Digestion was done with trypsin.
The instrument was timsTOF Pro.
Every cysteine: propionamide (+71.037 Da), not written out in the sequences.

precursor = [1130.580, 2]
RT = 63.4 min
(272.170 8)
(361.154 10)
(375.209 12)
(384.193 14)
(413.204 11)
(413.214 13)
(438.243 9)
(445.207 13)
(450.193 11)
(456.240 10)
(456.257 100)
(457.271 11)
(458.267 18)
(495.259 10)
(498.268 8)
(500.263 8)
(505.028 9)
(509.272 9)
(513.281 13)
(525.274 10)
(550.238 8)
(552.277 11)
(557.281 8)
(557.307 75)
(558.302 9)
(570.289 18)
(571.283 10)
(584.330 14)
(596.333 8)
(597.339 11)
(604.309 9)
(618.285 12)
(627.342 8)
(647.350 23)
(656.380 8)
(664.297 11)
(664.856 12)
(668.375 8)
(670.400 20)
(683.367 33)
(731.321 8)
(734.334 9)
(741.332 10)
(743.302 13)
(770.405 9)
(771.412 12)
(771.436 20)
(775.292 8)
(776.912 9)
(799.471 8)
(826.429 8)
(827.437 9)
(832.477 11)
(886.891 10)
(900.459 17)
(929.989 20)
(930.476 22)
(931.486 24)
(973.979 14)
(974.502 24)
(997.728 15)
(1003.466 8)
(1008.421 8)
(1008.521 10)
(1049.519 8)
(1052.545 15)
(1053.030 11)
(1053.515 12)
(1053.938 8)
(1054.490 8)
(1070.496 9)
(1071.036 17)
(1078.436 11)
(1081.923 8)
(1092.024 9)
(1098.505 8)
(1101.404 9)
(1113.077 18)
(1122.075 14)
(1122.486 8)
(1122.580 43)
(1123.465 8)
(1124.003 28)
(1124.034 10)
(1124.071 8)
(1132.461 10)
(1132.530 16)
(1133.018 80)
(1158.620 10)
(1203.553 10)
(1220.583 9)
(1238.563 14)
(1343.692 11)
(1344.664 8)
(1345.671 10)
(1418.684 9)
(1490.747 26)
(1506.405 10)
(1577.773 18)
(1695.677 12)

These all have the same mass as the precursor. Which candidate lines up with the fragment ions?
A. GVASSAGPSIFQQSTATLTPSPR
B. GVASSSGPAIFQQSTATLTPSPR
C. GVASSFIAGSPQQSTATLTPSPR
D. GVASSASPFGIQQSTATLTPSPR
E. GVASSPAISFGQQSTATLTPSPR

Result: E, GVASSPAISFGQQSTATLTPSPR. b and y ions with a match: 11 for A, 11 for B, 10 for C, 10 for D and 16 for E.

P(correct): 99%
Marked peaks: 272.170 y(2), 456.257 y(4), 557.307 y(5), 670.400 y(6), 771.436 y(7), 1158.620 y(11), 1343.692 y(13), 1490.747 y(14), 1577.773 y(15), 929.989 y(18)^2, 1052.545 y(21)^2, 570.289 b(7), 683.367 b(8), 770.405 b(9), 974.502 b(11), 1418.684 b(15), 438.243 y(4)-H2O, 1008.521 y(20)-NH3^2, 384.193 b(5)-H2O, 552.277 b(7)-H2O, 1122.075 parent-NH3^2, 445.207 internal QQST